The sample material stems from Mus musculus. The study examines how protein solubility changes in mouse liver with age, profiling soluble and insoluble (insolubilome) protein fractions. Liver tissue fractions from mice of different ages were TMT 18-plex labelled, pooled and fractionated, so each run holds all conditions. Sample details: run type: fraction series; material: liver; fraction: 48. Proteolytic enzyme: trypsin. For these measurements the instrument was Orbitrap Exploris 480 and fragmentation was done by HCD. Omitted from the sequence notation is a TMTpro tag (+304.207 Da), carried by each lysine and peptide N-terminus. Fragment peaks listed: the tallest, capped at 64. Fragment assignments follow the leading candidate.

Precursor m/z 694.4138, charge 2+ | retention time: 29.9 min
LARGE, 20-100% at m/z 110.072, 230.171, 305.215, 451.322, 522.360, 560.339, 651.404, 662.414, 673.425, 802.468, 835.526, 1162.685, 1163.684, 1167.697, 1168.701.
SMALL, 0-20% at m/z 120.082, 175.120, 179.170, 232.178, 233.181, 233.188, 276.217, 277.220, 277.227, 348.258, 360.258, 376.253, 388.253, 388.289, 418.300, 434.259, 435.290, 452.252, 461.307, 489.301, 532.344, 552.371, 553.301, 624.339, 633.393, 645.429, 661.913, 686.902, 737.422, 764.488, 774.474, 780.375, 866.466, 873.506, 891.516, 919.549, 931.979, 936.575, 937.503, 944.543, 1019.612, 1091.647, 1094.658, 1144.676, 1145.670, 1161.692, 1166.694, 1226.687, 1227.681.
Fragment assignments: {"intact tag": 305.215, "y1": 451.322, "b1": 452.252, "b2-CH4SO": 489.301, "y2": 522.360, "b2": 553.301, "b3-CH4SO": 560.339, "b3": 624.339, "y3-H2O": 633.393, "y3": 651.404, "p-CH4SO++": 662.414, "b4-CH4SO": 673.425, "b4": 737.422, "y4": 764.488, "b5-CH4SO": 802.468, "y5": 835.526, "b5": 866.466, "b6-CH4SO": 873.506, "y6-NH3": 919.549, "y6": 936.575, "b6": 937.503}
Peptide: M(ox)TALEAK [very strong, 99%]
Modified residues: oxidation on M1
Explained intensity: 51%
Cleavages seen: 6 of 6
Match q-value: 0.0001
Protein match: Lupus La protein homolog (Ssb, P32067)
Location: 10-16
Neutral mass: 1386.813 Da
Order taken from the database: none